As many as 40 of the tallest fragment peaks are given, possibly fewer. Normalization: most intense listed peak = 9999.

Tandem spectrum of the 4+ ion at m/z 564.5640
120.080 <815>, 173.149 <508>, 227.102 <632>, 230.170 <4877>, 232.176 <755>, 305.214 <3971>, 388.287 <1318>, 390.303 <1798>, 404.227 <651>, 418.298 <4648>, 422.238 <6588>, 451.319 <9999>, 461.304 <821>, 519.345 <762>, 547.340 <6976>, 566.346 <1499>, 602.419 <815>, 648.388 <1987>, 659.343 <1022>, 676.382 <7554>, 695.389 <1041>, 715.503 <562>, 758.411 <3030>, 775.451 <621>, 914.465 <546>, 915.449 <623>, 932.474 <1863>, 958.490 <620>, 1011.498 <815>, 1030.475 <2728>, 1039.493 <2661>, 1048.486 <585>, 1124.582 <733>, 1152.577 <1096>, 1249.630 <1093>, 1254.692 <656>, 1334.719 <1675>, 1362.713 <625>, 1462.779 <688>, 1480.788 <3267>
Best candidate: (tmtpro)-IEEVPELPLVVEDK(tmtpro) with a calcium ion in place of two protons (+37.947 Da) (unlocalised)
Confidence: 0.90
Organism: Mus musculus
Peaks accounted for: y1+ (451.32) | y2+ (566.35) | y3+ (695.39) | y10+ (1480.79) | b1+ (418.30) | b2+ (547.34) | b3+ (676.38) | b4+ (775.45) | b6+ (1039.49) | b7+ (1152.58) | b8+ (1249.63) | b9+ (1362.71) | y10-H2O+ (1462.78) | a1+ (390.30) | a2+ (519.35) | a3+ (648.39) | a6+ (1011.50) | a7+ (1124.58) | a9+ (1334.72) | cleaved tag (305.21)

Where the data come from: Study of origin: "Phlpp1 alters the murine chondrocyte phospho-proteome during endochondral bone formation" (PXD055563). Organism: Mus musculus. Recorded for this sample: material: chondrocytes; extract: total protein (unenriched); fraction: 09. Digested with trypsin. Acquisition instrument: Orbitrap Fusion Lumos.